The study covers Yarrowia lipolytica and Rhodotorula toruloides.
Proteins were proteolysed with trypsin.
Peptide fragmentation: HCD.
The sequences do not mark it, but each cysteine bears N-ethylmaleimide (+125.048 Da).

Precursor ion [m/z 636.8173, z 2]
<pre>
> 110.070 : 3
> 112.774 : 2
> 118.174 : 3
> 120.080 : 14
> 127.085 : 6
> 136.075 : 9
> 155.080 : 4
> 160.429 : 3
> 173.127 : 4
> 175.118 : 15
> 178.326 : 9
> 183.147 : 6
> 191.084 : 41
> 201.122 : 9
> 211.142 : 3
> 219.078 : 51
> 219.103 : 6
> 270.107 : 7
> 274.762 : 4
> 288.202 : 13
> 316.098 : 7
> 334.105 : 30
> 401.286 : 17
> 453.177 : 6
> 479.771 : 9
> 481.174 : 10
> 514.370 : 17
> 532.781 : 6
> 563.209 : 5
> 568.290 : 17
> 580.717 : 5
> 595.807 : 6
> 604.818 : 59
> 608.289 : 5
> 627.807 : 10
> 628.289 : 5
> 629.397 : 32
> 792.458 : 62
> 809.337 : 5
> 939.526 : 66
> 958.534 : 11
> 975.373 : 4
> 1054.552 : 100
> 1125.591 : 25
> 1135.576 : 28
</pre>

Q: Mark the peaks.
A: {"y1 +R": 175.118, "y2 +I": 288.202, "y3 +L": 401.286, "y4 +I": 514.370, "y5 +D": 629.397, "y6 +Y": 792.458, "y7 +F": 939.526, "y8 +D": 1054.552, "y9 +A": 1125.591, "b2 +M(ox)A": 219.078, "b3 +D": 334.105, "b4 +F": 481.174, "b2-64": 155.080, "b3-64": 270.107, "b3-18": 316.098, "a2": 191.084, "a4": 453.177, "precursor-64(2+)": 604.818, "precursor-18(2+)": 627.807, "F immonium": 120.080, "Y immonium": 136.075}

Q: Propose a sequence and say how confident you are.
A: M(ox)ADFYDILIR
Confidence: near certain
Next best: nothing close

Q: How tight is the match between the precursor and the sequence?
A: Error in ppm: -1.5 (calculated m/z 636.8183).

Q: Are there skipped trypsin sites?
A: None.

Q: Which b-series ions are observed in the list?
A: b2, b3 and b4.